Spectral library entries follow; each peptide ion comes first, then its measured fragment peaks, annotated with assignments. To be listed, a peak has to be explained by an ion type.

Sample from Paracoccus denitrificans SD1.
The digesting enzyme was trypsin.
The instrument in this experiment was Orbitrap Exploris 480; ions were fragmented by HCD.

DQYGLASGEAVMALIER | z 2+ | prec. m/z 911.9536
136.076 (8) = Imm-Y
175.119 (16) = y1+
221.092 (6) = internal YG
226.082 (4) = b2-H2O+
227.066 (7) = b2-NH3+
242.150 (4) = internal GLA
244.093 (63) = b2+
292.129 (4) = internal QY
304.161 (10) = y2+
334.176 (10) = internal YGL
357.177 (4) = internal GEAV
405.212 (3) = internal YGLA
407.155 (10) = b3+
447.151 (17) = b4-NH3+
464.177 (26) = b4+
530.332 (8) = y4+
549.268 (8) = a5+
559.251 (4) = b5-H2O+
560.237 (4) = b5-NH3+
577.260 (10) = b5+
601.366 (10) = y5+
630.288 (4) = b6-H2O+
648.299 (7) = b6+
732.406 (22) = y6+
831.480 (15) = y7+
902.514 (23) = y8+
1031.557 (16) = y9+
1088.577 (50) = y10+
1175.609 (100) = y11+
1228.633 (5) = y12-H2O+
1246.646 (94) = y12+
1359.725 (18) = y13+
1416.752 (44) = y14+
1579.812 (16) = y15+
Estimated confidence: 99%

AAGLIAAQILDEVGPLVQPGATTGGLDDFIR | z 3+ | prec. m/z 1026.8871
211.144 (6) = internal PL
226.119 (5) = internal QP
228.134 (2) = internal VQ
268.166 (8) = internal GPL
285.191 (6) = a4+
310.213 (3) = internal PLV
313.187 (10) = b4+
355.233 (3) = internal QIL
367.233 (4) = internal VGPL
384.222 (6) = internal IAAQ
398.275 (3) = a5+
426.271 (8) = b5+
435.270 (7) = y3+
438.267 (5) = internal PLVQ
469.313 (2) = a6+
497.308 (8) = b6+
550.296 (8) = y4+
568.346 (6) = b7+
651.826 (2) = y13-NH3++
660.333 (31) = y13++
665.321 (3) = y5+
679.384 (2) = b8-NH3+
696.402 (13) = b8+
715.357 (10) = y14-H2O++
809.488 (15) = b9+
835.436 (4) = y7+
892.451 (14) = y8+
907.473 (2) = y18++
922.578 (7) = b10+
993.500 (12) = y9+
1037.587 (5) = b11+
1094.546 (13) = y10+
1165.585 (5) = y11+
1166.632 (12) = b12+
1222.605 (9) = y12+
1247.698 (4) = b13-H2O+
1265.708 (7) = b13+
1301.648 (5) = y13-H2O+
1304.729 (3) = b14-H2O+
1319.659 (100) = y13+
1322.726 (15) = b14+
1429.696 (3) = y14-H2O+
1430.693 (11) = y14-NH3+
1447.720 (19) = y14+
1546.782 (5) = y15+
1756.925 (2) = y17+
1813.934 (3) = y18+
Estimated confidence: 99%

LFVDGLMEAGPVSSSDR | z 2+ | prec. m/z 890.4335
171.113 (7) = internal GL
175.119 (40) = y1+
201.087 (7) = internal EA
215.102 (4) = internal VD
233.165 (64) = a2+
261.090 (4) = internal ME
261.160 (76) = b2+
272.124 (17) = internal VDG
286.139 (24) = internal DGL
360.231 (4) = b3+
362.172 (5) = internal FVD
377.180 (7) = y3+
385.210 (4) = internal VDGL
464.207 (5) = y4+
475.253 (6) = b4+
504.280 (5) = a5+
532.275 (18) = b5+
551.242 (28) = y5+
617.369 (14) = a6+
645.361 (7) = b6+
747.361 (42) = y7+
804.384 (97) = y8+
875.419 (78) = y9+
986.468 (6) = y10-H2O+
1004.463 (83) = y10+
1135.507 (100) = y11+
1248.592 (20) = y12+
1305.615 (31) = y13+
1402.609 (4) = y14-H2O+
1420.640 (56) = y14+
1519.711 (16) = y15+
Estimated confidence: 99%

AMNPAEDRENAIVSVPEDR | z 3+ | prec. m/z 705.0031
175.090 (31) = a2+
175.119 (22) = y1+
203.084 (22) = b2+
246.090 (9) = internal MN
258.623 (5) = y4++
290.146 (11) = y2+
317.128 (15) = b3+
499.217 (15) = y4-NH3+
516.241 (45) = y4+
600.257 (10) = b11++
615.311 (7) = y5+
692.863 (2) = y12++
702.341 (43) = y6+
750.377 (9) = y13++
801.409 (39) = y7+
814.897 (11) = y14++
850.411 (25) = y15++
889.940 (5) = y16-H2O++
890.437 (6) = y16-NH3++
898.943 (100) = y16++
914.501 (4) = y8+
947.454 (5) = y17-NH3++
955.964 (33) = y17++
1199.500 (8) = b11+
1312.588 (6) = b12+
Estimated confidence: 99%